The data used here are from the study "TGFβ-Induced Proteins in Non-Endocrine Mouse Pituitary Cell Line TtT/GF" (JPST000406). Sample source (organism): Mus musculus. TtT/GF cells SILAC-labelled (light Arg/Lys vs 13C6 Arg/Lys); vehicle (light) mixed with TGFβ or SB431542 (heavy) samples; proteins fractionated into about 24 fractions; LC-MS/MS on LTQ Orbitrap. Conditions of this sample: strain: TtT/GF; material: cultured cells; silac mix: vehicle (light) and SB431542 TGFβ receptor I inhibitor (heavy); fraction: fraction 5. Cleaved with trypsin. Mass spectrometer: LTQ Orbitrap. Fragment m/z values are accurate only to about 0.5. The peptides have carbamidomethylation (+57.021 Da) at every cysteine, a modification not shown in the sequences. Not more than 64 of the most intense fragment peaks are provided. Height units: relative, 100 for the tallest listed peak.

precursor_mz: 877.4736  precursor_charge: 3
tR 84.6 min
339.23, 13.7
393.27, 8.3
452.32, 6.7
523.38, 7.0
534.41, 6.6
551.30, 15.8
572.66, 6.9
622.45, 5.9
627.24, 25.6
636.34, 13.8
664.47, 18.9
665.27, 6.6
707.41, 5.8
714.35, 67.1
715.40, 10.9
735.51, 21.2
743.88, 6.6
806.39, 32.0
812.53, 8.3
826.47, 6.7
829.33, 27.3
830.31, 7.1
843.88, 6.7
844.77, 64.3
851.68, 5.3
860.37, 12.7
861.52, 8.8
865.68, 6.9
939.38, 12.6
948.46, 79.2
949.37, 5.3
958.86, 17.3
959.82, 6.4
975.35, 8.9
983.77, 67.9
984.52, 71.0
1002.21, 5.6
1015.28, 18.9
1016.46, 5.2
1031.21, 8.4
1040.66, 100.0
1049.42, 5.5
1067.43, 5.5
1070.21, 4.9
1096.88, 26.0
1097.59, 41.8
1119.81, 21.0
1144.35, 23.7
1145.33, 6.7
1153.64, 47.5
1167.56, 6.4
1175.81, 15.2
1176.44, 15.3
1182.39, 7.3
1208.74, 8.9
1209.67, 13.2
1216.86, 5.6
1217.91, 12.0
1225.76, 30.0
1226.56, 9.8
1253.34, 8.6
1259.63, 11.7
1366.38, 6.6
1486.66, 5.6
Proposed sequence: VPQLLIAPFK[Label:13C(6)]EEDEWDSPHIVR[Label:13C(6)]
Assignment confidence: almost certain
Next best: none
Calculated monoisotopic mass: 2629.3943 Da
Precursor error: +1.8 ppm
Backbone bonds with an ion: 17 of 21
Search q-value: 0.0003
Protein match: Prolyl 4-hydroxylase subunit alpha-2 (P4ha2, Q60716)
Protein positions: 321-342
Observed mass: 2629.399 Da
What each peak is: 1040.66 y17 2+ | 948.46 y15 2+ | 983.77 y16 2+ | 714.35 y6 | 844.77 y21 3+ | 1153.64 y19 2+ | 1225.76 b21 2+ | 829.33 y7 | 1096.88 y18 2+ | 627.24 y5 | 1144.35 y9 | 1119.81 b19 2+ | 1015.28 y8 | 664.47 b6 | 958.86 b16 2+ | 551.30 b5 | 1176.44 b20 2+ | 636.34 a6 | 939.38 y15-H2O 2+ | 1217.91 y20 2+ | 1259.63 y10 | 715.40 y6 isotope | 1208.74 y20-H2O 2+ | 975.35 y16-NH3 2+ or y16-H2O 2+ | 393.27 y3 | 830.31 y7 isotope | 572.66 y9 2+ | 1145.33 y9 isotope | 826.47 y13 2+ | 743.88 b13 2+ | 707.41 a7 | 1486.66 b13 | 1016.46 y8 isotope